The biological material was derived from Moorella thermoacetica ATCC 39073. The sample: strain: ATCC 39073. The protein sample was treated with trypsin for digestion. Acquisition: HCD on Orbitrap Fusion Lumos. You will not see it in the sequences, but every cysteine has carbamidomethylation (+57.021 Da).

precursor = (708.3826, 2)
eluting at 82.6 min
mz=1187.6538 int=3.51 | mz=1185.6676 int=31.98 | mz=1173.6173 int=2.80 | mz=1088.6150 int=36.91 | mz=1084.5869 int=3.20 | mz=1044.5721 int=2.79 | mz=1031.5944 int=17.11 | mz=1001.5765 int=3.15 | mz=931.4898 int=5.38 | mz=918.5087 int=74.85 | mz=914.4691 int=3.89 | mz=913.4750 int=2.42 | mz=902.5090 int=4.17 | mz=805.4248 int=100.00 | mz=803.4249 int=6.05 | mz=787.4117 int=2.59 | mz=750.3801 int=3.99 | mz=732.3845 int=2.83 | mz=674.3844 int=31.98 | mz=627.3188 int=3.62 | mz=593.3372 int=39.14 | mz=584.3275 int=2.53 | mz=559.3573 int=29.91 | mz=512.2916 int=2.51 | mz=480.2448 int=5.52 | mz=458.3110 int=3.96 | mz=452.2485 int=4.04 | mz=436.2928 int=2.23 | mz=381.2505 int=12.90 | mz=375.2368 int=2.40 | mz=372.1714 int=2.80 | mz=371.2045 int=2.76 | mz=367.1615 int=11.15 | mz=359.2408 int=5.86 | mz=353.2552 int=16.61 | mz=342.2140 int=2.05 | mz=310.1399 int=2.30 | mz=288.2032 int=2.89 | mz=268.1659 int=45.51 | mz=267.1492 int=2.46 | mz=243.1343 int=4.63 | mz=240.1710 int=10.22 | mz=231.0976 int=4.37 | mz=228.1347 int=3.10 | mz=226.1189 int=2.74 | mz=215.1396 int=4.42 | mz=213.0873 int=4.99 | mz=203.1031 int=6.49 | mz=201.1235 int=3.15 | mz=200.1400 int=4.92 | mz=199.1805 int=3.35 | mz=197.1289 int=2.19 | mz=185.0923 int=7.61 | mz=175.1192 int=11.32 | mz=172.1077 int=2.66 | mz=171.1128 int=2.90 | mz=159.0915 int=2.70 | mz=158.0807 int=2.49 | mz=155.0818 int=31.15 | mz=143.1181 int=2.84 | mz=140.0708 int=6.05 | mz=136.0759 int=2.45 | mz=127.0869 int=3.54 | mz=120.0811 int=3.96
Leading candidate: ETPGLIMDTVALR 0.99
Error: +1.2 ppm | Backbone bonds with an ion: 11 of 12 | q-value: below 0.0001 | Precursor neutral mass: 1414.751 Da | Residues the ladder does not order: E1-T2
Assigned peaks: 127.0869 [int PG-CO], 143.1181 [int GL-CO], 155.0818 [int PG], 171.1128 [int GL], 175.1192 [y1], 201.1235 [int TV], 203.1031 [a2], 213.0873 [b2-H2O], 231.0976 [b2], 268.1659 [int PGL], 288.2032 [y2], 310.1399 [b3-H2O], 342.2140 [y3-NH3], 359.2408 [y3], 367.1615 [b4-H2O], 381.2505 [int PGLI], 458.3110 [y4], 480.2448 [b5-H2O], 512.2916 [int PGLIM], 559.3573 [y5], 584.3275 [y11-H2O++], 593.3372 [y11++], 627.3188 [int PGLIMD], 674.3844 [y6], 787.4117 [y7-H2O], 805.4248 [y7], 918.5087 [y8], 1031.5944 [y9], 1088.6150 [y10], 1185.6676 [y11]